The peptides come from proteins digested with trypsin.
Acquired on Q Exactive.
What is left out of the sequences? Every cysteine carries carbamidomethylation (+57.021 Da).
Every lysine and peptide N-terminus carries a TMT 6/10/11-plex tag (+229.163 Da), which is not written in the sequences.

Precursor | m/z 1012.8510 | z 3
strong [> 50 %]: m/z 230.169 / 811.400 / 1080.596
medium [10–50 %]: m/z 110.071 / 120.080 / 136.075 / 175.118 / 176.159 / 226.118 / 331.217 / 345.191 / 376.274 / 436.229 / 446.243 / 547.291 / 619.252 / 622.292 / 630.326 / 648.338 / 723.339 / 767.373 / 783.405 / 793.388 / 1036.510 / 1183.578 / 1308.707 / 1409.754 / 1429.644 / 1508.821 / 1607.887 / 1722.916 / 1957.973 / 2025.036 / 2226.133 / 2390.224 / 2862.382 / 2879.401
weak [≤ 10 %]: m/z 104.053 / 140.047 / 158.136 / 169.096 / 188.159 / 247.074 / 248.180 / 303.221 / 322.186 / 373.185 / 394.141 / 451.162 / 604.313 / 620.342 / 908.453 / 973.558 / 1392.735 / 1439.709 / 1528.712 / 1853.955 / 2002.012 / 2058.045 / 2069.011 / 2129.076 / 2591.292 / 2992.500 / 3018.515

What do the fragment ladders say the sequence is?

With a charge of 3+, the precursor at m/z 1012.8510 amounts to 3035.531 Da as a neutral molecule.

Stepping through the y ions from the C-terminus, beginning from water plus a proton (19.018):
y1 175.118: +156.100 = R
y2 322.186: +147.068 = F
y3 436.229: +114.043 = N
y 622.292: +186.063 = a gap that may be W, or A + D, or E + G (this step gives no order)
y 723.339: +101.047 = T
y 1080.596: +357.257 = K(+229.16)
y 1308.707: +228.111 = a gap that may be D + L/I, or E + V, or M + P (this step gives no order)
y 1409.754: +101.047 = T
y 1508.821: +99.067 = V
y 1607.887: +99.066 = V
y 1722.916: +115.029 = D
y 1853.955: +131.039 = M
y 2058.045: +204.090 = a gap that may be F + G (this step gives no order)
y 2129.076: +71.031 = A
y 2226.133: +97.057 = P
y 2591.292: +365.159 = residues not identified by this step
From the last y ion up to MH+: 445.25 = a gap that may be D + T, or E + S, after taking off the terminal +229.16 (this step gives no order)

Series: b; read from: N-terminus; start: a proton (1.007):
b1 331.217: +330.210 = T with the terminal +229.16
b2 446.243: +115.026 = D
b3 547.291: +101.048 = T
b4 648.338: +101.047 = T
b5 811.400: +163.062 = Y
b6 908.453: +97.053 = P
b 1036.510: +128.057 = a gap that may be Q, or A + G (this step gives no order)
b 1183.578: +147.068 = F
b 1429.644: +246.066 = a gap that may be D + M (this step gives no order)
b 1528.712: +99.068 = V

From b 1036.510, y 2058.045 and the neutral mass: 57.01 = G

Combined: TDTTYPAGFMDVVT<gap 228.111>KT<gap 186.063>NFR. These steps give only the mass of each gap.

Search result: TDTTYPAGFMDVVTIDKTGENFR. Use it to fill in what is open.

- ID: calculated 228.111, observed 228.111
- GE: calculated 186.064, observed 186.063
Calculated mass 3035.532 Da; observed 3035.531 Da.

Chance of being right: 0.99
Ion assignments:
immonium M 104.053
immonium F 120.080
immonium Y 136.075
int PA 169.096
y1 175.118
int PAG 226.118
intact tag 230.169
int MD 247.074
a1 303.221
y2 322.186
b1 331.217
int PAGF 373.185
int FMD 394.141
y3 436.229
b2 446.243
int GFMD 451.162
b3 547.291
int PAGFMD 619.252
a4 620.342
y5 622.292
b4-18 630.326
b4 648.338
y6 723.339
a5 783.405
b5-18 793.388
b5 811.400
b6 908.453
b8 1036.510
y7 1080.596
b9 1183.578
y9 1308.707
y10-17 1392.735
y10 1409.754
b11 1429.644
y11 1508.821
b12 1528.712
y12 1607.887
y13 1722.916
y14 1853.955
y16 2058.045
y17 2129.076
y18 2226.133
y21 2591.292